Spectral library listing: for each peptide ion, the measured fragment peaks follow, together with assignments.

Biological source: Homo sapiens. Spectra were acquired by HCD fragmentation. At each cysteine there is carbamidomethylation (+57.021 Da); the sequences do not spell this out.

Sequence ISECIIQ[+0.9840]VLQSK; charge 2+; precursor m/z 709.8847
[102.056,16] imm E
[120.082,9]
[133.044,19] imm C(cam)
[173.129,24] a2
[183.114,26] b2-18
[199.072,11] internal SE-18
[201.124,31] b2
[217.083,11] internal SE
[234.146,24] y2
[242.151,10] internal LQ
[243.135,11] internal IQ[+0.9840]
[246.128,24] internal CI-28
[272.071,11] internal EC-18
[274.123,20] internal CI
[286.105,15]
[290.082,24] internal EC
[312.157,34] b3-18
[342.204,22] internal IQ[+0.9840]V
[344.195,16] y3-18
[345.179,24] y3-17
[362.205,31] y3
[377.114,33] internal SEC
[385.156,11]
[387.208,8] internal CII
[399.189,27]
[455.288,10] internal IIQ[+0.9840]V
[475.290,50] y4
[490.199,25] b4
[516.251,13] internal ECII
[574.359,34] y5
[603.284,8] b5
[615.321,8]
[685.391,9] y6-18
[703.403,53] y6
[816.487,100] y7
[831.397,9]
[929.573,38] y8
[1089.604,33] y9
[1218.644,17] y10
[1305.681,23] y11
Posterior probability: 99%

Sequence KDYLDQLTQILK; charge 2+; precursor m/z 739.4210
[110.072,10]
[120.082,19]
[129.103,100] y1-18
[130.087,11] y1-17
[136.076,36] imm Y
[147.113,27] y1
[175.120,9]
[201.124,7]
[226.119,21] b2-18
[237.124,30]
[244.092,7] internal DQ
[244.129,21] b2
[251.103,21] internal DY-28
[260.198,28] y2
[269.126,7]
[279.098,8] internal DY
[287.171,7]
[303.215,18]
[357.178,8] internal LDQ
[407.191,7] b3
[480.244,7] b8-18^2
[501.337,7] y4
[563.331,18]
[577.261,10]
[602.391,24] y5
[635.306,21] b5
[715.472,7] y6
[763.372,8] b6
[791.437,7]
[843.532,20] y7
[876.454,9] b7
[942.476,7]
[958.561,29] y8
[1071.640,8] y9
[1105.562,22] b9
[1218.642,18] b10
[1234.718,18] y10
[1349.743,29] y11
[1350.728,19]
[1386.973,7]
Posterior probability: 99%